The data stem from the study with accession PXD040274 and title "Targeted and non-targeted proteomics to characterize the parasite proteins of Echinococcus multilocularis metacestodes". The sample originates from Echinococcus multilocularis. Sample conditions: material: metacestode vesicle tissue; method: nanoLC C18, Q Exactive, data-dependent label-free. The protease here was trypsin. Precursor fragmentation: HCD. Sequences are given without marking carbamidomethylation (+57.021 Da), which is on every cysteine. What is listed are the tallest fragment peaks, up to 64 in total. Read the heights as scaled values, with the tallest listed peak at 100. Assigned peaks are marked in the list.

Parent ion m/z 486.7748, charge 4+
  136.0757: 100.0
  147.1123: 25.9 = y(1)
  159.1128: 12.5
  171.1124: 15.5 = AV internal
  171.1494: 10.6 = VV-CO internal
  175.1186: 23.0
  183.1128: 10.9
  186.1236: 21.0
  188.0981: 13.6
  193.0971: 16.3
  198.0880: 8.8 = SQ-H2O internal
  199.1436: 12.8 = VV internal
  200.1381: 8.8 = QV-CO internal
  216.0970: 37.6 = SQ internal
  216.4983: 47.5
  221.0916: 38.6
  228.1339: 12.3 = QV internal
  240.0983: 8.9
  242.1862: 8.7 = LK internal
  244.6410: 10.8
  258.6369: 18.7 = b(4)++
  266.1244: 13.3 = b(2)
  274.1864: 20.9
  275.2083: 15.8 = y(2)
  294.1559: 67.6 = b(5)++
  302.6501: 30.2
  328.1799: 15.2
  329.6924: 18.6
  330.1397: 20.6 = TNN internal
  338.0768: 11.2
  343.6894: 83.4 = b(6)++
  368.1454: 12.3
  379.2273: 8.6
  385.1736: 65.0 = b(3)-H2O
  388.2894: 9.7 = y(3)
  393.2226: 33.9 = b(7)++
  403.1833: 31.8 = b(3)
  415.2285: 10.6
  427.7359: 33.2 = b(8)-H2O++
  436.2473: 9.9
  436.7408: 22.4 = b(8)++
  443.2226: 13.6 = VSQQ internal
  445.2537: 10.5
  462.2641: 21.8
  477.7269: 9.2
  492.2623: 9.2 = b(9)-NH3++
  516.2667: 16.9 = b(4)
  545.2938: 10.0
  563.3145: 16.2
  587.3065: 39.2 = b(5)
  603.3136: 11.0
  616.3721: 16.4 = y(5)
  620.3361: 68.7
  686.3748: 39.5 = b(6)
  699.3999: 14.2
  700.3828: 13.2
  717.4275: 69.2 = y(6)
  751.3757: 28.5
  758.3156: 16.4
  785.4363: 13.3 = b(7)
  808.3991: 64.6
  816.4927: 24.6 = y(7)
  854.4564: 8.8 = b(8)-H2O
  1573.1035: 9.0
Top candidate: HQHIAVVSQQVTNNLKK (confidence 0.99)
PTMs: none | Protein: Syntaxin binding protein 1 (EmuJ_000380500, A0A068Y2M2) | Protein positions: 204-220 | Measured neutral mass: 1943.070 Da | Order not shown by the fragments: H1-Q2